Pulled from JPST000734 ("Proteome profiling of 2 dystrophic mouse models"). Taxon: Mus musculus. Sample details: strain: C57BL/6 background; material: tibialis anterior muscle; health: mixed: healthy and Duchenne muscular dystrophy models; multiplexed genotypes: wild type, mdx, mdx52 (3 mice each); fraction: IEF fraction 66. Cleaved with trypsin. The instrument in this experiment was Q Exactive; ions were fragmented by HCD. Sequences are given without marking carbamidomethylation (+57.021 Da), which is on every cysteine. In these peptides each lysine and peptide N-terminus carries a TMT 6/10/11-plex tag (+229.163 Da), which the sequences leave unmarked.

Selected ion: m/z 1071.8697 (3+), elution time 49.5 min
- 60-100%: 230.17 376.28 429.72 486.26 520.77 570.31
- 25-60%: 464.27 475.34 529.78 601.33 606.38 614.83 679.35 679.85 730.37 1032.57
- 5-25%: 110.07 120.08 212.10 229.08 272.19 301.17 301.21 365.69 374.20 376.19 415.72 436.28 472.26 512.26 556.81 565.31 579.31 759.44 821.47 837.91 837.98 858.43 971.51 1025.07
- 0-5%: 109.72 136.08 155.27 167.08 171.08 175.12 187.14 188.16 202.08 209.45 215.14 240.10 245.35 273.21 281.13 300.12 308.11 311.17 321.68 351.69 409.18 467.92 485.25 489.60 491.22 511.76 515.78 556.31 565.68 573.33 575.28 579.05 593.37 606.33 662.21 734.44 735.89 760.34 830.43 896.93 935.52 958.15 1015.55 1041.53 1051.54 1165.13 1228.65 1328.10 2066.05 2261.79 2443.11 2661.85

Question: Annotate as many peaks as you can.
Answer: 110.07 [H immonium]; 120.08 [F immonium]; 136.08 [Y immonium]; 187.14 [int IT-CO]; 202.08 [int NS]; 212.10 [int PN]; 215.14 [int IT]; 230.17 [whole tag]; 273.21 [a1]; 301.17 [b3++]; 301.21 [b1]; 308.11 [int CF]; 365.69 [b4++]; 376.28 [y1]; 429.72 [b5++]; 436.28 [a2]; 464.27 [b2]; 475.34 [y2]; 486.26 [b6++]; 520.77 [b7-H2O++]; 529.78 [b7++]; 570.31 [b8-H2O++]; 573.33 [a3]; 579.31 [b8++]; 601.33 [b3]; 606.38 [y3]; 614.83 [b9++]; 679.35 [b10++]; 679.85 [b10++ isotope]; 730.37 [b4]; 734.44 [y4]; 735.89 [b11++]; 821.47 [y5]; 830.43 [a5]; 858.43 [b5]; 935.52 [y6]; 971.51 [b6]; 1015.55 [y7-NH3]; 1032.57 [y7]; 1041.53 [b7-NH3]; 1228.65 [b9]

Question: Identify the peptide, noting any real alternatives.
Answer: AYHEQLSVAEITSSCFEPNSQMVK - 99%

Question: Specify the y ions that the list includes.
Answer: y1, y2, y3, y4, y5, y6 and y7.

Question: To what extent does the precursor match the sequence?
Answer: Theoretical m/z 1071.8702; mass error -0.5 ppm.

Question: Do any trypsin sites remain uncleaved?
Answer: No missed sites.